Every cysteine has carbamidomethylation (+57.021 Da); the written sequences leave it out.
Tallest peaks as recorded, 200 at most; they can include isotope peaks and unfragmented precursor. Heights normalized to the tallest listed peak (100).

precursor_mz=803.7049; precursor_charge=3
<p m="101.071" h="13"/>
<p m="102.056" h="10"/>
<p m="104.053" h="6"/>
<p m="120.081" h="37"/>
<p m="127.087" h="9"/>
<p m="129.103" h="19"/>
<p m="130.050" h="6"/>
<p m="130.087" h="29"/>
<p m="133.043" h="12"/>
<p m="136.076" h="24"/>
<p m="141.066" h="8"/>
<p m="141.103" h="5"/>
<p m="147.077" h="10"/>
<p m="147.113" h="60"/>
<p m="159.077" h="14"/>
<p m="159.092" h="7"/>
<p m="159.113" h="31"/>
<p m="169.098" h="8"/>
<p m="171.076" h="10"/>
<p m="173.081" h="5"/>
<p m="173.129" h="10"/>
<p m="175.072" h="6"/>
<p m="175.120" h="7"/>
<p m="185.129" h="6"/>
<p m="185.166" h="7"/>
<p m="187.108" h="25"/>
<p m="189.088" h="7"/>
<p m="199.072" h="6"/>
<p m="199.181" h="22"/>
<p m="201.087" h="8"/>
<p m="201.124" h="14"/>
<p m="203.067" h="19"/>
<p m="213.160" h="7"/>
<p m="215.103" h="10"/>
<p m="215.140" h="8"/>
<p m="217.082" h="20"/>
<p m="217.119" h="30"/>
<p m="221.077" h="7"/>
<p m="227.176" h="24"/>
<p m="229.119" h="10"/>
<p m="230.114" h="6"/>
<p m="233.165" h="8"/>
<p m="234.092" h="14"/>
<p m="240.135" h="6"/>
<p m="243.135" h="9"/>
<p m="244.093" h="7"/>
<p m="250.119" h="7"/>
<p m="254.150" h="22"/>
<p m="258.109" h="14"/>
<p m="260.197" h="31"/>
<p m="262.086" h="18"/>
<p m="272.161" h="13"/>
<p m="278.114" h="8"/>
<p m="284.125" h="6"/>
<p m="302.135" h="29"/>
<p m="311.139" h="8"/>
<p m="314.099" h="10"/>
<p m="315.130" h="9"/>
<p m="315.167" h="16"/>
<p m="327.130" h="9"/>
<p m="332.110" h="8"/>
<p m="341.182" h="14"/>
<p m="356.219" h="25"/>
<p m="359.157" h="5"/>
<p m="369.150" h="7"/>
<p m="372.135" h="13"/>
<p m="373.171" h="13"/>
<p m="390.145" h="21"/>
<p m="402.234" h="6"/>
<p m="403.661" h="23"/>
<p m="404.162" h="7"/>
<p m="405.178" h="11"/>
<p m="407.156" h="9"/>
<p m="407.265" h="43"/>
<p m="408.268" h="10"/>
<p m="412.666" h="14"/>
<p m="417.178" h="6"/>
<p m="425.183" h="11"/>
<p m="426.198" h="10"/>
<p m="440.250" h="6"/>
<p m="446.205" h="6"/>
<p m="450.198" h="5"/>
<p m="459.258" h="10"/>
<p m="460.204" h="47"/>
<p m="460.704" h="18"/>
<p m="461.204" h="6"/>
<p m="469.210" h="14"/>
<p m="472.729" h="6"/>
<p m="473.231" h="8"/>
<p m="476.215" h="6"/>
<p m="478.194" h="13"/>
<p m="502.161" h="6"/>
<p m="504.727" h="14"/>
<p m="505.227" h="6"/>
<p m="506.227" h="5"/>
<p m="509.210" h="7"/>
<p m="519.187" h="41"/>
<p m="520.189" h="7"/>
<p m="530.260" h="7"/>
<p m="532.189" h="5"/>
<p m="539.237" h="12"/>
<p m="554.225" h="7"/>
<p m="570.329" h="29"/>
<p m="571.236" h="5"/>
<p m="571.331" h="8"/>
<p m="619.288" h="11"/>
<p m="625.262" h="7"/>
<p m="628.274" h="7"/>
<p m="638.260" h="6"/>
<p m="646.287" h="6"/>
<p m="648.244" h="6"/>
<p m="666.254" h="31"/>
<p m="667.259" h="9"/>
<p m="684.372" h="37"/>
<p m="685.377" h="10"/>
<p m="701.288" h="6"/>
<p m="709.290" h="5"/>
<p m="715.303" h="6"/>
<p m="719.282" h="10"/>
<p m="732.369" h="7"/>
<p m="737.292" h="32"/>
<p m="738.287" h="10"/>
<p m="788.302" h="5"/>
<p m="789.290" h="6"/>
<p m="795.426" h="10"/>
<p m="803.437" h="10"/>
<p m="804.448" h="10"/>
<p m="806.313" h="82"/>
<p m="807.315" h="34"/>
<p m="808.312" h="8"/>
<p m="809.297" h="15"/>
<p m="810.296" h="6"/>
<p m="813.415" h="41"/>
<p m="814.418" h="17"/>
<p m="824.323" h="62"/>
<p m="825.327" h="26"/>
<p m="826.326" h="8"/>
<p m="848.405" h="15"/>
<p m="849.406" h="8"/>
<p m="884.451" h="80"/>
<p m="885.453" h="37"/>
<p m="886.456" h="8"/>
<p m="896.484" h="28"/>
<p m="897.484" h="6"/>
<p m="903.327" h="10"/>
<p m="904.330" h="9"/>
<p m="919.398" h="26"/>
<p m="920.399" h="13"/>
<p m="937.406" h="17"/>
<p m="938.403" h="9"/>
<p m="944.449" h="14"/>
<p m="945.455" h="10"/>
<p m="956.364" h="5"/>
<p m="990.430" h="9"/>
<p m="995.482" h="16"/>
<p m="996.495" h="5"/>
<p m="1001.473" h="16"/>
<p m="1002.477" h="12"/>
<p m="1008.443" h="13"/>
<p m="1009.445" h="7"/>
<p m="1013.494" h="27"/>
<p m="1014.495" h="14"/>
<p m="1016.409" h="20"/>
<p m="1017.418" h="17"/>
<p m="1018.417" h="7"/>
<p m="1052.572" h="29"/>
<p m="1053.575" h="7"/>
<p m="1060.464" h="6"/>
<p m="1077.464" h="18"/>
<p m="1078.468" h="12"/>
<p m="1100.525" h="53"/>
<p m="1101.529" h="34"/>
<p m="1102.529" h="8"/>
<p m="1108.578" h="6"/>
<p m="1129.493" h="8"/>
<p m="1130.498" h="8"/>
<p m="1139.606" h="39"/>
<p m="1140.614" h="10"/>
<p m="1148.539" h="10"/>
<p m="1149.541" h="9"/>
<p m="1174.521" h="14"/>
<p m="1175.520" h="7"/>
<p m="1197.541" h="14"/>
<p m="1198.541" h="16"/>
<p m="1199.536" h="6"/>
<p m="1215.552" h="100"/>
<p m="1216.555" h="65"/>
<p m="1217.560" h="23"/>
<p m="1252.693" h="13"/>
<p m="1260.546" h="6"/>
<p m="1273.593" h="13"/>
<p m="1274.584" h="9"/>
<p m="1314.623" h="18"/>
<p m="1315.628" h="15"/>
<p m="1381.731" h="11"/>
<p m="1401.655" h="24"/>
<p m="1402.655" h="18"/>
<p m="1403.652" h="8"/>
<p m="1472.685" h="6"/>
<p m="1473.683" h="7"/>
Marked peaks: 1215.552 y10 | 806.313 b7-H2O | 884.451 y7 | 1216.555 y10 iso1 | 824.323 b7 | 147.113 y1 | 1100.525 y9 | 407.265 y3 | 813.415 y6 | 519.187 b4 | 684.372 y5 | 885.453 y7 iso1 | 120.081 imm. F | 807.315 b7-H2O iso1 | 1101.529 y9 iso1 | 737.292 b6 | 666.254 b5 | 260.197 y2 | 159.113 internal-SV-CO | 130.087 y1-NH3 | 302.135 internal-SVD | 570.329 y4 | 1013.494 y8 | 825.327 b7 iso1 | 919.398 b8-H2O | 187.108 internal-SV | 136.076 imm. Y | 1401.655 y12 | 1217.560 y10 iso2 | 254.150 internal-ASL-H2O | 390.145 b3 | 217.082 internal-SE | 129.103 y1-H2O | 203.067 internal-DS | 1314.623 y11 | 1077.464 b10-H2O | 1402.655 y12 iso1 | 262.086 b2 | 814.418 y6 iso1 | 937.406 b8 | 1001.473 y18-H2O²⁺ | 1198.541 y10-H2O iso1 | 995.482 y8-H2O | 1315.628 y11 iso1 | 1197.541 y10-H2O | 1014.495 y8 iso1 | 201.124 internal-SL | 258.109 internal-QE | 234.092 a2 | 159.077 internal-AS | 373.171 internal-ASVD | 372.135 b3-H2O | 272.161 internal-ASL | 101.071 imm. Q | 920.399 b8-H2O iso1 | 478.194 internal-AENY | 1008.443 b9 | 133.043 a1 | 1078.468 b10-H2O iso1 | 405.178 internal-QEF | 425.183 internal-NYF | 215.103 internal-VD | 685.377 y5 iso1 | 314.099 internal-DSE-H2O | 408.268 y3 iso1 | 173.129 internal-SL-CO | 102.056 imm. E | 719.282 b6-H2O | 667.259 b5 iso1 | 315.130 internal-AEN | 407.156 internal-ENY | 938.403 b8 iso1 | 990.430 b9-H2O | 278.114 internal-NY | 169.098 internal-SV-H2O | 311.139 internal-YF | 886.456 y7 iso2 | 332.110 internal-DSE | 571.331 y4 iso1 | 826.326 b7 iso2 | 808.312 b7-H2O iso2 | 141.066 internal-AS-H2O | 1403.652 y12 iso2 | 201.087 internal-EA | 1102.529 y9 iso2 | 244.093 internal-EN | 554.225 internal-ENYF | 250.119 internal-NY-CO | 520.189 b4 iso1 | 1473.683 y13 iso1 | 189.088 internal-SE-CO | 1009.445 b9 iso1 | 1472.685 y13 | 1199.536 y10-H2O iso2 | 502.161 b4-NH3 | 199.072 internal-SE-H2O | 638.260 a5 | 185.129 internal-LA | 175.072 internal-DS-CO | 476.215 internal-QEFA | 284.125 internal-SVD-H2O | 230.114 internal-TQ | 648.244 b5-H2O | 359.157 internal-TQE | 506.227 internal-TQEF
Likeliest peptide: CTQEFASLASVDSEAENYFIK [0.99]
PTMs: only the fixed ones; Formula: C105H157N25O38S; Intensity explained: 66%; Backbone bonds with an ion: 19 of 20; Protein: Uncharacterized protein LOC116297793 (LOC116297793, A0A6P8IB26); Protein positions: 239-259; Precursor neutral mass: 2408.093 Da; Order taken from the database: C1-T2

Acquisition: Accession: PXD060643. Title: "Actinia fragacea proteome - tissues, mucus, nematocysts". The sample was prepared from Actinia fragacea. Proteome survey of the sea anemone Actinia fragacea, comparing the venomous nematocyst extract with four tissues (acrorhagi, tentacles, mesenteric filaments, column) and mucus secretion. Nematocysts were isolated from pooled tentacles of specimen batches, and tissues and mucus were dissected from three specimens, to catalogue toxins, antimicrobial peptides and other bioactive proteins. Conditions of this sample: extract: SDT buffer protein extract, trypsin digest. The proteins underwent trypsin digestion. Measured on Q Exactive HF (HCD).